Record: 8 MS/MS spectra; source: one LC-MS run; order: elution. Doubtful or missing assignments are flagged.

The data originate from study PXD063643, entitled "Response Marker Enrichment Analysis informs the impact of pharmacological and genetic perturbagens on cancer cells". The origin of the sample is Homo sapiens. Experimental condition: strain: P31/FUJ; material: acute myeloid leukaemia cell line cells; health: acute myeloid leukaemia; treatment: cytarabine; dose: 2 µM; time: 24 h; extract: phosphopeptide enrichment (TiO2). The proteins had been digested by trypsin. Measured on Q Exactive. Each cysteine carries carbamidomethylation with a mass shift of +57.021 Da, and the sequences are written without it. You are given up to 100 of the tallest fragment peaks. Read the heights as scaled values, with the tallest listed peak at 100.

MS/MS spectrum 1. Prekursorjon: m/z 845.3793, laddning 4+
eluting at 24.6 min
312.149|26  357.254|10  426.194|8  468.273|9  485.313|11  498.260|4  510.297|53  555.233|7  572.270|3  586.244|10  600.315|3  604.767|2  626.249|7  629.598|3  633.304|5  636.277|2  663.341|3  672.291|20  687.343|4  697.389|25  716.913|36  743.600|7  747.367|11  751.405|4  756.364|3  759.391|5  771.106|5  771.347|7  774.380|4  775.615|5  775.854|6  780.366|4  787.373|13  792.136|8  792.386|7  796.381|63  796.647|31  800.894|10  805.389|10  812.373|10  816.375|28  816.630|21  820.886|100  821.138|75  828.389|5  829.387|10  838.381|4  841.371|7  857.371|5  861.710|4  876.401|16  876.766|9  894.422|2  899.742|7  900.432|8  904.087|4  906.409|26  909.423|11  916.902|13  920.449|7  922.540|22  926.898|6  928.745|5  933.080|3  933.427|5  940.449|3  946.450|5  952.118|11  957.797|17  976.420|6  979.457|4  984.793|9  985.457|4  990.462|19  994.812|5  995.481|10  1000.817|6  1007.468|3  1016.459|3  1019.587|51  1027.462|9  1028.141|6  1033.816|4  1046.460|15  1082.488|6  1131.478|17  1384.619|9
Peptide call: S(ph)LENETLNKEEDCHS(ph)PTSKPPKPDQPLK
Confidence in the match: fair, 75%
Lower-ranked matches: SLENET(ph)LNKEEDCHS(ph)PTSKPPKPDQPLK [speculative, 10%]
Precursor neutral mass: 3377.488 Da
Explained peaks (top candidate):
- 357.254: y3
- 426.194: b4-H3PO4
- 468.273: y4-NH3
- 485.313: y4
- 510.297: y9^2
- 555.233: b5-H3PO4
- 697.389: y6
- 716.913: y13^2
- 820.886: precursor-H3PO4^4
- 821.138: precursor-H3PO4^4 iso1
- 841.371: b14-H3PO4^2
- 909.423: y23^3
- 922.540: y8
- 940.449: y16-NH3^2
- 990.462: y25^3
- 1019.587: y9
- 1131.478: b19-H3PO4^2
- 1384.619: b12-H3PO4

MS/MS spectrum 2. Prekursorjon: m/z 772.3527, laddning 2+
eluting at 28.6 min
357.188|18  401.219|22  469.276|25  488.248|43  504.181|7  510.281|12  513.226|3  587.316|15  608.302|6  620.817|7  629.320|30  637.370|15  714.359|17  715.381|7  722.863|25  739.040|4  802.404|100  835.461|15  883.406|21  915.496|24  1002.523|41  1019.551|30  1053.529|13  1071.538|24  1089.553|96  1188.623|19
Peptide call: TSS(ph)VSSISQVSPER
Confidence in the match: tentative, 40%
Lower-ranked matches: TS(ph)SVSSISQVSPER [speculative, 35%]; T(ph)SSVSSISQVSPER [speculative, 25%]
Precursor neutral mass: 1542.691 Da
Explained peaks (top candidate):
- 401.219: y3
- 488.248: y4
- 587.316: y5
- 629.320: y12-H3PO4^2
- 715.381: y6
- 802.404: y7
- 915.496: y8
- 1002.523: y9
- 1071.538: y10-H2O
- 1089.553: y10
- 1188.623: y11

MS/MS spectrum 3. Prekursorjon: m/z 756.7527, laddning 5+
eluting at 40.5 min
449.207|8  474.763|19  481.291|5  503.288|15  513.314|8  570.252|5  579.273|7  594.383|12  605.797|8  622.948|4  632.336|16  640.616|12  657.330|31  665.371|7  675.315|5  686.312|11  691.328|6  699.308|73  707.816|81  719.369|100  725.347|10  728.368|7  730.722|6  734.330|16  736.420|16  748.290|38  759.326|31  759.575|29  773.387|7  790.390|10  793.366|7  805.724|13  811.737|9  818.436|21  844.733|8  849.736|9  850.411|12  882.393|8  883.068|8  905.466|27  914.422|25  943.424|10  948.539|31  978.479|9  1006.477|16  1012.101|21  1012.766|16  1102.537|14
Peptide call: KTQQLHPVLQKPS(ph)VFGNDSDDDDETSVSESLQR
Confidence in the match: speculative, 35%
Lower-ranked matches: KTQQLHPVLQKPSVFGNDSDDDDET(ph)SVSESLQR [speculative, 30%]; KTQQLHPVLQKPSVFGNDS(ph)DDDDETSVSESLQR [speculative, 20%]
Precursor neutral mass: 3778.727 Da
Explained peaks (top candidate):
- 503.288: y4
- 632.336: y5
- 719.369: y6
- 736.420: b6
- 805.724: b21^3
- 818.436: y7
- 882.393: b23^3
- 905.466: y8

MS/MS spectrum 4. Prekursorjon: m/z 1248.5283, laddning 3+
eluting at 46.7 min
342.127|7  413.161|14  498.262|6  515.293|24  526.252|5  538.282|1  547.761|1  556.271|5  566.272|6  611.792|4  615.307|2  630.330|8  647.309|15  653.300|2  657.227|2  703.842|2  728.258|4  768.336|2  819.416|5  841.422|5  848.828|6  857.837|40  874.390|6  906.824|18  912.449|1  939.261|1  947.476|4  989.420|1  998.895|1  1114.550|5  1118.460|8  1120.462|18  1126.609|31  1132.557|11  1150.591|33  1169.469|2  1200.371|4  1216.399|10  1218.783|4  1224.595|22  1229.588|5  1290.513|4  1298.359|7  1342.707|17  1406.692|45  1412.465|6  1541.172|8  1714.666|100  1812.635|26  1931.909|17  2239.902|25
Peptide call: M(ox)LPHAPGVQM(ox)QAIPEDAIPEES(ph)GDEDEDDPDKR
Confidence in the match: good, 90%
Calculated monoisotopic mass: 3742.5652 Da | Precursor neutral mass: 3742.563 Da | Residues the ladder does not order: M1-A5, P6-V8, P14-D16, A17-I18, P19-S22, G23-D24, E27-D28, P30-R33
Explained peaks:
- 342.127: internal PED
- 498.262: y4-NH3
- 515.293: y4
- 526.252: internal PEDAI
- 538.282: a5
- 547.761: b10^2
- 566.272: b5
- 611.792: b11^2
- 630.330: y5
- 647.309: b12^2
- 703.842: b13^2
- 819.416: b8
- 857.837: y15-H3PO4^2
- 874.390: y7
- 906.824: y15^2
- 947.476: b9
- 989.420: y8
- 998.895: y17^2
- 1118.460: y9
- 1120.462: y20-H3PO4^2
- 1290.513: y11
- 1406.692: b13
- 1714.666: y15-H3PO4
- 1812.635: y15
- 1931.909: b18
- 2239.902: y20-H3PO4

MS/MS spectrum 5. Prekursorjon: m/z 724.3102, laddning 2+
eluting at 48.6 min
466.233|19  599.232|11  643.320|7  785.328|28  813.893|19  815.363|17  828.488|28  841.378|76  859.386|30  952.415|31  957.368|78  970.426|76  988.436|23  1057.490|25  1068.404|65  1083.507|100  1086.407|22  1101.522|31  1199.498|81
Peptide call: TFLEGDWTS(ph)PSK
Confidence in the match: tentative, 60%
Lower-ranked matches: TFLEGDWTSPS(ph)K [speculative, 20%]; TFLEGDWT(ph)SPSK [speculative, 5%]
Precursor neutral mass: 1446.606 Da
Explained peaks (top candidate):
- 599.232: y5
- 785.328: y6
- 859.386: y8-H3PO4
- 957.368: y8
- 988.436: y9-H3PO4
- 1068.404: y9-H2O
- 1086.407: y9
- 1101.522: y10-H3PO4
- 1199.498: y10

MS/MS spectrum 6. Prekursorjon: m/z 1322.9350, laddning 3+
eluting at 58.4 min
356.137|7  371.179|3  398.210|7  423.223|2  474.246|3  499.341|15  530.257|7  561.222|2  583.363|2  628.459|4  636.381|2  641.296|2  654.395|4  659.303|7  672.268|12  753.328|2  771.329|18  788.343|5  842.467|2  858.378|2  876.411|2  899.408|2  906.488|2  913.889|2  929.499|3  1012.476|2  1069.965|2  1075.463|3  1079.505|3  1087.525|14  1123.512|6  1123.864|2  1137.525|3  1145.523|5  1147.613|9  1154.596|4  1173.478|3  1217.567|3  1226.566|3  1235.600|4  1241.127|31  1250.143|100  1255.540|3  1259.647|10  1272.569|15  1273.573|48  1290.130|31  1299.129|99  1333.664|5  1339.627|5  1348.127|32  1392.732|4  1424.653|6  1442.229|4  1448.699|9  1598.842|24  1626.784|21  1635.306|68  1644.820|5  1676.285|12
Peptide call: MELGAPEEMGQVPPLDS(ph)RPSS(ph)PALYFTHDASLVHK
Confidence in the match: speculative, 30%
Lower-ranked matches: MELGAPEEMGQVPPLDSRPS(ph)S(ph)PALYFTHDASLVHK [speculative, 25%]
Precursor neutral mass: 3965.783 Da
Explained peaks (top candidate):
- 423.223: internal PPLD
- 583.363: y5
- 636.381: y6-H2O
- 654.395: y6
- 672.268: internal PEEMGQ
- 906.488: y8
- 1145.523: y20-H3PO4^2
- 1154.596: y10
- 1173.478: b11
- 1255.540: b12-NH3
- 1272.569: b12
- 1299.129: y23-H3PO4^2
- 1339.627: y23-NH3^2
- 1348.127: y23^2
- 1598.842: y14
- 1676.285: y29-NH3^2

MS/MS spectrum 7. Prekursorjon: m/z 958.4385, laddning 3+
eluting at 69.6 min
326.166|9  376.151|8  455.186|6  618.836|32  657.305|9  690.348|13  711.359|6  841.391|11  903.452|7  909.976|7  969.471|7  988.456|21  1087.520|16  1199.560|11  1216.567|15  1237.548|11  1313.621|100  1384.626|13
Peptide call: QLAYSTVGT(ph)PDYIAPEVFMQTGYNK
Confidence in the match: tentative, 45%
Lower-ranked matches: QLAYS(ph)TVGTPDYIAPEVFMQTGYNK [speculative, 15%]; QLAYSTVGTPDY(ph)IAPEVFMQTGYNK [speculative, 10%]; QLAYST(ph)VGTPDYIAPEVFMQTGYNK [speculative, 10%]
Precursor neutral mass: 2872.294 Da
Explained peaks (top candidate):
- 376.151: internal PDY
- 657.305: y11^2
- 841.391: y7
- 903.452: b9-H3PO4
- 988.456: y8
- 1087.520: y9
- 1199.560: y21^2
- 1216.567: y10
- 1313.621: y11

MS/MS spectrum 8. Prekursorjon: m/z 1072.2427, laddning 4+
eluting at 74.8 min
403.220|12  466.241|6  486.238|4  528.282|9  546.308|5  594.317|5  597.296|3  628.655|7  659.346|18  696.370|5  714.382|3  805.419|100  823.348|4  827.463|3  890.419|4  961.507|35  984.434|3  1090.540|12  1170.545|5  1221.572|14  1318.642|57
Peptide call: SVPTFTVIPEGPRS(ph)PS(ph)PLMVVDNEEEPMEGVPLEQYR
Confidence in the match: speculative, 20%
Lower-ranked matches: S(ph)VPTFTVIPEGPRSPS(ph)PLMVVDNEEEPMEGVPLEQYR [speculative, 10%]; S(ph)VPTFTVIPEGPRS(ph)PSPLMVVDNEEEPMEGVPLEQYR [speculative, 10%]; SVPT(ph)FTVIPEGPRSPS(ph)PLMVVDNEEEPMEGVPLEQYR [speculative, 5%]
Precursor neutral mass: 4284.942 Da
Explained peaks (top candidate):
- 403.220: y6^2
- 466.241: y3
- 714.382: b7-H2O
- 805.419: y6
- 827.463: b8-H2O
- 961.507: y8
- 1090.540: y9
- 1221.572: y10
- 1318.642: y11